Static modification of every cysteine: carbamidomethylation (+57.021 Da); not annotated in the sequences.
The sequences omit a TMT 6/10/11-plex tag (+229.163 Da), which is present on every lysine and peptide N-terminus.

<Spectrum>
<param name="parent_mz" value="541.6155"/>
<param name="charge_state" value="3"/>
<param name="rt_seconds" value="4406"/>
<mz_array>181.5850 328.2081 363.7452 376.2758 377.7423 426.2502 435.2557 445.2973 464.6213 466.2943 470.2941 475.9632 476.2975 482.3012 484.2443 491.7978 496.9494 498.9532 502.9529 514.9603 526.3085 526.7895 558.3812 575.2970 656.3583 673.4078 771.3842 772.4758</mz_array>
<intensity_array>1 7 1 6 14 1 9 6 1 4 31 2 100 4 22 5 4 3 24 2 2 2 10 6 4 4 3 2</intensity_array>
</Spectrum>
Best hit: RLSS[+79.9663]VDLS[+79.9663]K (prob. 0.60); else RLS[+79.9663]SVDLS[+79.9663]K (prob. 0.40)
The site of the modification is ambiguous.
From protein: Phospholipid-transporting ATPase (PF3D7_1219600, Q8I5L4)
Protein positions: 322-330
Taxon: Plasmodium falciparum
Measured neutral mass: 1621.825 Da
Fragment ions for the leading candidate:
  376.2758 y1
  656.3583 y3
  771.3842 y4
  484.2443 b6^2
  445.2973 y2-H3PO4
  558.3812 y3-H3PO4
  673.4078 y4-H3PO4
  772.4758 y5-H3PO4
  328.2081 b4-H3PO4^2
  377.7423 b5-H3PO4^2
  435.2557 b6-H3PO4^2
  491.7978 b7-H3PO4^2
  575.2970 b8-H3PO4^2

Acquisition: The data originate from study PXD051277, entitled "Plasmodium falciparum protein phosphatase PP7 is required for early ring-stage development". Organism(s): Plasmodium falciparum 3D7. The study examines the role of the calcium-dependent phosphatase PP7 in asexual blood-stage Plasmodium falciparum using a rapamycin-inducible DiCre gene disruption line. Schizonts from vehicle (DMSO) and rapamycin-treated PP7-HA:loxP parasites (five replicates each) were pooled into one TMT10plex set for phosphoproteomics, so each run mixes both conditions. Conditions of this sample: strain: 3D7 DiCre PP7-HA:loxP; material: schizonts (saponin-lysed parasite pellet); medium: RPMI 1640 with Albumax II in human erythrocytes; extract: SMOAC phosphopeptide enrichment, basic reversed-phase fractionation; tmt channels: vehicle (DMSO) vs rapamycin-induced PP7 disruption, 5 each; fraction: fraction 4. Protease used: trypsin. The measurements used Orbitrap Eclipse as the mass spectrometer and CID for fragmentation.